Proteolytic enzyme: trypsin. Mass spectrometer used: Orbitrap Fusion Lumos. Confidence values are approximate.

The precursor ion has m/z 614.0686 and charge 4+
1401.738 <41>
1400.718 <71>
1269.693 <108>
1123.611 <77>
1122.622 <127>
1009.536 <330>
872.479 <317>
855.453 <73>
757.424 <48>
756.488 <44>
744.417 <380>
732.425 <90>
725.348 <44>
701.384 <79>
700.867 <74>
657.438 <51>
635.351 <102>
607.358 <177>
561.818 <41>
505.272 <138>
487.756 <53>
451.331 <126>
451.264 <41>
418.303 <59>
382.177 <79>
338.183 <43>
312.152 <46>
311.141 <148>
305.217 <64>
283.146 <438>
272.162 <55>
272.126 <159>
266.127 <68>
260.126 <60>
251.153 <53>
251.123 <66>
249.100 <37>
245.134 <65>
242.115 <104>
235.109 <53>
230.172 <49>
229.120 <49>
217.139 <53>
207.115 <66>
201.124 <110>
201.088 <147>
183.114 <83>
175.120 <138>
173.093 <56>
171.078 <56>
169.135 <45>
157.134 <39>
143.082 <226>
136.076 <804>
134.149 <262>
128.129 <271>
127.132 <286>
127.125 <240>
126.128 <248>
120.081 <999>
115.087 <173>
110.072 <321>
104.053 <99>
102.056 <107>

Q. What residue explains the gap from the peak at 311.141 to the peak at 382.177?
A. A difference of 71.036 is observed; it matches alanine (A), residue mass 71.037.

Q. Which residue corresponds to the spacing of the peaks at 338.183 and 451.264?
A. The residue mass of leucine or isoleucine (L/I) is 113.084, which matches the gap of 113.081.

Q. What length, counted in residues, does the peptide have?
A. Number of residues: 21.

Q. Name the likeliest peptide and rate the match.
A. FYAAEVTSALMFLHQHGVIYR
Certainty: high

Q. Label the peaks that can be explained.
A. imm(F) = 120.081; imm(Y) = 136.076; a2 = 283.146; y6 = 744.417; y8 = 1009.536; imm(H) = 110.072; y7 = 872.479; int. AA = 143.082; y5 = 607.358; int. AA-CO = 115.087; int. AAE = 272.126; b2 = 311.141; int. AE = 201.088; y1 = 175.120; y8++ = 505.272; y9 = 1122.622; int. VT = 201.124; y10 = 1269.693; imm(E) = 102.056; int. TSA-H2O = 242.115; y10++ = 635.351; imm(M) = 104.053; int. VT-H2O = 183.114; b3 = 382.177; y11++ = 700.867; y7-NH3 = 855.453; y11 = 1400.718; int. HQ = 266.127; int. YA-CO = 207.115; int. LM = 245.134; int. TSA = 260.126; int. AE-CO = 173.093; int. SAL = 272.162; int. YA = 235.109; int. LM-CO = 217.139; int. LH = 251.153; int. EV = 229.120; y2 = 338.183; y3 = 451.264; y9++ = 561.818

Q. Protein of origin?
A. Protein kinase C epsilon type (Prkce, P16054), residues 511 to 531.